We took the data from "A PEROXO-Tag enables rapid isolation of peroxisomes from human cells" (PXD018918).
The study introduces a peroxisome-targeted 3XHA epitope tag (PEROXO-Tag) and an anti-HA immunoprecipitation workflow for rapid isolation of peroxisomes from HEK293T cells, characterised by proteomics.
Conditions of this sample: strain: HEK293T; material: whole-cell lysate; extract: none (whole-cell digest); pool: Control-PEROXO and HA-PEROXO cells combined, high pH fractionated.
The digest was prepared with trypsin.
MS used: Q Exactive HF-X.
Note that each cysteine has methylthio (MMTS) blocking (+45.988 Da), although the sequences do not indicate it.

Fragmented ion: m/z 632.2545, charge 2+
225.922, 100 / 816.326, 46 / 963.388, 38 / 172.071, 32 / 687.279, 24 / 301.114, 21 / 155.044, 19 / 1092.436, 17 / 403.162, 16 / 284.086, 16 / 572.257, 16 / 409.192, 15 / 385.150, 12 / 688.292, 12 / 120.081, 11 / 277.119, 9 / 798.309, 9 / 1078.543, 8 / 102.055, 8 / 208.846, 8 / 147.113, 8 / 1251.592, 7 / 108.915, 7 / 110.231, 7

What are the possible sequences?
GNEFEDYCLK
Match confidence: 99%

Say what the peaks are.
| m/z | ion |
|---|---|
| 147.113 | y1 |
| 409.192 | y3 |
| 572.257 | y4 |
| 687.279 | y5 |
| 816.326 | y6 |
| 963.388 | y7 |
| 1092.436 | y8 |
| 172.071 | b2 |
| 301.114 | b3 |
| 798.309 | y6-H2O |
| 155.044 | b2-NH3 |
| 284.086 | b3-NH3 |
| 277.119 | internal EF |
| 102.055 | imm(E) |
| 120.081 | imm(F) |